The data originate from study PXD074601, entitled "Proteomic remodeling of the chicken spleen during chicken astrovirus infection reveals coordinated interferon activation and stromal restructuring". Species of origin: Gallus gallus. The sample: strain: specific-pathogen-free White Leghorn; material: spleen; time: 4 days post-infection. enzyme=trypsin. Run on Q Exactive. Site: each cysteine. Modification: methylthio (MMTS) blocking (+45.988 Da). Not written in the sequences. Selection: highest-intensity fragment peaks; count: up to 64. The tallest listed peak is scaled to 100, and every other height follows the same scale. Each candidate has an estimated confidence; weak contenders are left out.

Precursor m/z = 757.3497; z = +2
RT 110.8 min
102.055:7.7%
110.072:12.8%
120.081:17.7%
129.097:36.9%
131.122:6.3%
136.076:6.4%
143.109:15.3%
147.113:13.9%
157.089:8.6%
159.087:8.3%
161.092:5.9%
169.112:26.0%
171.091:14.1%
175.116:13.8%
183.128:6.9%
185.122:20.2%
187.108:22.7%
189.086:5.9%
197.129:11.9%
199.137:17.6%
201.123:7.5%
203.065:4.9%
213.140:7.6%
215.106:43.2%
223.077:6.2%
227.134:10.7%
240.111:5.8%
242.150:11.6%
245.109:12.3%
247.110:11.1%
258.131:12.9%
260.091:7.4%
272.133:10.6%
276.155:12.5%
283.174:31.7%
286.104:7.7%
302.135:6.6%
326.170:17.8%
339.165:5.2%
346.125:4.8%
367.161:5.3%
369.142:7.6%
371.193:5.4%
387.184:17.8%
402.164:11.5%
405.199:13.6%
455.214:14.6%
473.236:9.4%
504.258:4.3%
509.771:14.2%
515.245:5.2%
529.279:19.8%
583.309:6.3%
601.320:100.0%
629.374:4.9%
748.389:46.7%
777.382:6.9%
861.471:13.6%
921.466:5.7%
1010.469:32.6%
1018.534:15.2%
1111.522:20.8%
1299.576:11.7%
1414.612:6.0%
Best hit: VDSTTCLFPVEEK (near certain, 99%)
Mods: only the fixed ones; Calculated monoisotopic mass: 1512.6840 Da; Error: +0.5 ppm; Bond coverage: 11 of 12; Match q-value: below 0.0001; Precursor neutral mass: 1512.685 Da; Residues whose order the peaks leave open: P9-V10
Marked peaks: [(102.055, "imm E"), (120.081, "imm F"), (147.113, "y1"), (161.092, "int ST-28"), (187.108, "a2"), (189.086, "int ST"), (197.129, "int PV"), (203.065, "int DS"), (215.106, "b2"), (276.155, "y2"), (302.135, "b3"), (326.170, "int PVE"), (387.184, "y3-18"), (405.199, "y3"), (455.214, "int PVEE"), (473.236, "int FPVE"), (583.309, "y5-18"), (601.320, "y5"), (748.389, "y6"), (861.471, "y7"), (1010.469, "y8"), (1111.522, "y9"), (1414.612, "y12")]